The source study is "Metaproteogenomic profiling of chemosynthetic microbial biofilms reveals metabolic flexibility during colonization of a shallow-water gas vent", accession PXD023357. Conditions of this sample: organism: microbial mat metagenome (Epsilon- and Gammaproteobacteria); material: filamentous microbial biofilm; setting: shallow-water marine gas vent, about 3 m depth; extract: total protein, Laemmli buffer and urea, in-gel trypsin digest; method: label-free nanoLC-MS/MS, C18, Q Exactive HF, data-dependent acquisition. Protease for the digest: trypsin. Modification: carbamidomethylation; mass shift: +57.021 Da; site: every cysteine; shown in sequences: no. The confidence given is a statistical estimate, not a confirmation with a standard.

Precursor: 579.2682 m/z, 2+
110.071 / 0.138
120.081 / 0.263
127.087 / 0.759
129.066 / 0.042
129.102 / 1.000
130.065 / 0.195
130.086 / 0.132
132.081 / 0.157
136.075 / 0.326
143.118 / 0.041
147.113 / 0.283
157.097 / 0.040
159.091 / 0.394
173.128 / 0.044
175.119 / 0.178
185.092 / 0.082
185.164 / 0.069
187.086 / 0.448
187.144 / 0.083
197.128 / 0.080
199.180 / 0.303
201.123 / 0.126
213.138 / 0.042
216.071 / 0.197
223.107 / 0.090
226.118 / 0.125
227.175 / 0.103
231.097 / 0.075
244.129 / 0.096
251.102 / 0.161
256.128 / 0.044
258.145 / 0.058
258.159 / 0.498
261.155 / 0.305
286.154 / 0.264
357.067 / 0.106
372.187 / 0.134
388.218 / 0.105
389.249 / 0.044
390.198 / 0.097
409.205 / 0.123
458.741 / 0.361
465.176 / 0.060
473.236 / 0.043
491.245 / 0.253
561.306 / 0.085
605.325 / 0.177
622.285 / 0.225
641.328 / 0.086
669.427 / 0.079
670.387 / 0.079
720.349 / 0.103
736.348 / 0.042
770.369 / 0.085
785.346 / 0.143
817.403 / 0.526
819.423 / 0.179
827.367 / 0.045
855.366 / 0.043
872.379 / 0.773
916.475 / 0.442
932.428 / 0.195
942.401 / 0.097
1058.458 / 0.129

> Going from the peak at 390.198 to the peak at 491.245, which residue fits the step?
It works out to 101.047, which fits threonine (T) (residue mass 101.048).

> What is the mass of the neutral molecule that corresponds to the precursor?
The m/z less the proton mass (1.00728), all multiplied by 2, is 1156.522 Da.

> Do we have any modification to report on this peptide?
No modifications to list.

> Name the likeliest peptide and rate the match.
VWSYMTENK, 99%

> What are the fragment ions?
129.102 (y1-18), 130.086 (y1-17), 136.075 (Imm-Y), 147.113 (y1), 159.091 (Imm-W), 244.129 (y2-17), 258.159 (a2), 261.155 (y2), 286.154 (b2), 372.187 (y3-18), 390.198 (y3), 473.236 (y4-18), 491.245 (y4), 622.285 (y5), 785.346 (y6), 872.379 (y7), 1058.458 (y8)

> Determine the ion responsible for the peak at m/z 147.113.
The peak at m/z 147.113 is assigned to y1, which represents the last residue (K), charge 1+.

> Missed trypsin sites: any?
Count: 0.

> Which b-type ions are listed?
b2.